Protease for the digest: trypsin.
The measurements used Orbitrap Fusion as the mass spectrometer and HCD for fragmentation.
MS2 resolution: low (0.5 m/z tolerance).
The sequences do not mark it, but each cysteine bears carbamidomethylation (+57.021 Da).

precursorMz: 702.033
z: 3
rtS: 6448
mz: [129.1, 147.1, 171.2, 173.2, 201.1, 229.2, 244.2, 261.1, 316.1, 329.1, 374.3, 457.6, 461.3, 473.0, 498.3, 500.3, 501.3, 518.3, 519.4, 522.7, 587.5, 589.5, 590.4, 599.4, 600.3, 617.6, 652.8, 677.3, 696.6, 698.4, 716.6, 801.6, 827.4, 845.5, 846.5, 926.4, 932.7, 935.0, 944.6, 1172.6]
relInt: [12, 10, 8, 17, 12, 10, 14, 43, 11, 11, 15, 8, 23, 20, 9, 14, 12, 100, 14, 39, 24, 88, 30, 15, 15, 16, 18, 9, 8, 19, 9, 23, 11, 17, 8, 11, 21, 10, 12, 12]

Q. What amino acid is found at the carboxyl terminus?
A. K (lysine).

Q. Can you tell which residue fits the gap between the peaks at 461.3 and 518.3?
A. Difference 57.0, in line with glycine (G) (residue mass 57.0).

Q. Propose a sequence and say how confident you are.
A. VTDEATVEVVEMVLAGSINK
Probability: 0.99
Next best: none

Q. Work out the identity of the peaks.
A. 147.1 -> y1, 261.1 -> y2, 374.3 -> y3, 461.3 -> y4, 518.3 -> y5, 589.5 -> y6, 801.6 -> y8, 932.7 -> y9, 201.1 -> b2, 316.1 -> b3, 716.6 -> b7, 845.5 -> b8, 944.6 -> b9, 473.0 -> b9^2+, 522.7 -> b10^2+, 1172.6 -> b11, 129.1 -> y1-18, 244.2 -> y2-17, 500.3 -> y5-18, 498.3 -> b5-18, 599.4 -> b6-18, 698.4 -> b7-18, 827.4 -> b8-18, 926.4 -> b9-18, 173.2 -> a2, 519.4 -> y5 isotope, 590.4 -> y6 isotope, 846.5 -> b8 isotope

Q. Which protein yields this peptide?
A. Acetylglutamate kinase (argB, A0A1P8QUI4), residues 91 to 110.